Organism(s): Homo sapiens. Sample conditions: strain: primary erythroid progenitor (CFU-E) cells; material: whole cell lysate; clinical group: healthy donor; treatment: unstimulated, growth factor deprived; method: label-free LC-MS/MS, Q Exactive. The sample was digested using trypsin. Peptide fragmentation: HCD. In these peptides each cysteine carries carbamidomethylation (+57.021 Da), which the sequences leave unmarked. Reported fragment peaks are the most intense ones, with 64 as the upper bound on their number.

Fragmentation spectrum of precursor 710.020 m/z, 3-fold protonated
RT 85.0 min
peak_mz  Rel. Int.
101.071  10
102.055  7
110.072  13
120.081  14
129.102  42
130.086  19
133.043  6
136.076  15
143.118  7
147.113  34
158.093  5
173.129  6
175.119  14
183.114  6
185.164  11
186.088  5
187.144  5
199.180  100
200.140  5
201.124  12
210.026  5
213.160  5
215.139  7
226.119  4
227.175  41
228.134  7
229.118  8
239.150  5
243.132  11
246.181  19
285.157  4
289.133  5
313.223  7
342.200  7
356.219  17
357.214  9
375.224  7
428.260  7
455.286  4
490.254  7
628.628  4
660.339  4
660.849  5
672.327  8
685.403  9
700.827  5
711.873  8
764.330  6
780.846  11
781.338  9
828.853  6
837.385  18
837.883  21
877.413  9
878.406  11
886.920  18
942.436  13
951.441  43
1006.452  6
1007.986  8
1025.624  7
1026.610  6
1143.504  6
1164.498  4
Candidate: IIEVLCKEHECNIDEVK 99%
Calculated monoisotopic mass: 2127.0340 Da | Share of listed intensity explained: 75% | Protein: Retinoblastoma-associated protein (RB1, P06400) | Observed mass: 2127.038 Da
Fragment annotation:
199.18: a2
951.44: y15^2
129.10: y1-H2O
227.18: b2
147.11: y1
837.88: y13^2 13C
246.18: y2
130.09: y1-NH3
837.39: y13^2
886.92: y14^2
356.22: b3
942.44: y15-H2O^2
110.07: imm(H)
201.12: int EV-CO
243.13: int IE
780.85: y12^2
185.16: int VL-CO
878.41: y14-NH3^2
877.41: y7
357.21: y3-H2O
1007.99: y16^2
229.12: int EV
672.33: y16^3
375.22: y3
215.14: int IE-CO
228.13: int NI
102.06: imm(E)
490.25: y4
342.20: int IEV
1143.50: y9
133.04: imm(C(cam))
1006.45: y8
700.83: y11^2
213.16: int VL
289.13: int CK
200.14: int NI-CO
455.29: b4